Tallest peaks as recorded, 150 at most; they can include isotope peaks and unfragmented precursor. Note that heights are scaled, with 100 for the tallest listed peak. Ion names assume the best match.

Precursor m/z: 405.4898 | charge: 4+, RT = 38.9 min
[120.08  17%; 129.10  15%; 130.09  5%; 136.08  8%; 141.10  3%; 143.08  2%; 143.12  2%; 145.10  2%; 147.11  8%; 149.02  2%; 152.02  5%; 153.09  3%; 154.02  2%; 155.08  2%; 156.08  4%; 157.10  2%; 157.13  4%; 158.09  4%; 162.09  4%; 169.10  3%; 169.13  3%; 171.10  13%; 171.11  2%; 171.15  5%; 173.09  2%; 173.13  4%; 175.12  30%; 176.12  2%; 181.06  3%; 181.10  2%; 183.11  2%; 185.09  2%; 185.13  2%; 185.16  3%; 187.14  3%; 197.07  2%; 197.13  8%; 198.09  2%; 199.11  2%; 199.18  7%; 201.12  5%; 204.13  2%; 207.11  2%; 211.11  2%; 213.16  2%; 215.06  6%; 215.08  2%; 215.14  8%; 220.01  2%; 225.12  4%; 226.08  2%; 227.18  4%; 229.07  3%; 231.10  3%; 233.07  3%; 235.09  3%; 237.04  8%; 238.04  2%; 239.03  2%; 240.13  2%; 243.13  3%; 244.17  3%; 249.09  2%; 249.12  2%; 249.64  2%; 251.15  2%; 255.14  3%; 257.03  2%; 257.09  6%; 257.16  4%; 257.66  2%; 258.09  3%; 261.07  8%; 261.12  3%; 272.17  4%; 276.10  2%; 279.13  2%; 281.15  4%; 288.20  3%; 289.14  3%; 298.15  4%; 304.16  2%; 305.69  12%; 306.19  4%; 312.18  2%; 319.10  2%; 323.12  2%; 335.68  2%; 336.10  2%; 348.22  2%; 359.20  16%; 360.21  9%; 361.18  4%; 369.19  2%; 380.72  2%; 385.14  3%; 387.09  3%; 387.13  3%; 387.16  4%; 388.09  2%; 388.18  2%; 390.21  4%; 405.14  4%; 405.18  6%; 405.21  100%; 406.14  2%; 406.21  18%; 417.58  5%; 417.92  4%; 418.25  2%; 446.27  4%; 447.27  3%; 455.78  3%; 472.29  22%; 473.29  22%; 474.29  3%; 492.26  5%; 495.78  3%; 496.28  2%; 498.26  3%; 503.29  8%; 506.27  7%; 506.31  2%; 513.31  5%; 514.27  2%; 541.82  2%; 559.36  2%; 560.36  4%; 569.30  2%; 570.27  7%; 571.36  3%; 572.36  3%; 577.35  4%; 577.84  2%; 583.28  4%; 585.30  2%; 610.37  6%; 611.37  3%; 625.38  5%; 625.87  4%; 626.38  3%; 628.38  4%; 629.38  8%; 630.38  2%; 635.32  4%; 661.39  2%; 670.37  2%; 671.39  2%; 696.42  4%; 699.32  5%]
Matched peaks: 175.12 -> y1, 272.17 -> y2, 348.22 -> y6²⁺, 455.78 -> y8²⁺, 506.31 -> y9²⁺, 541.82 -> y10²⁺, 577.35 -> y11²⁺, 625.87 -> y12²⁺, 417.58 -> y12³⁺, 661.39 -> y13²⁺, 380.72 -> y15⁴⁺, 197.13 -> b2, 158.09 -> y1-NH3, 255.14 -> y2-NH3, 169.13 -> a2, 176.12 -> y1 iso1, 417.92 -> y12³⁺ iso1, 418.25 -> y12³⁺ iso2, 577.84 -> y11²⁺ iso1, 626.38 -> y12²⁺ iso1
Call: VPTAPAATSKPGLRPR (probable)
PTMs: none; Chemical formula: C71H123N23O20; Calculated monoisotopic mass: 1617.9315 Da; Explained intensity: 12%; Bonds covered: 11 of 15; Protein match: G2/mitotic-specific cyclin-B1 (CCNB1, P14635)

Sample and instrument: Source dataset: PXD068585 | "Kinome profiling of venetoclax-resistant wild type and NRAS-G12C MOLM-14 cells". The sample material stems from Homo sapiens. Protein cleavage by trypsin. Fragmentation was carried out by HCD, with Q Exactive HF as the instrument.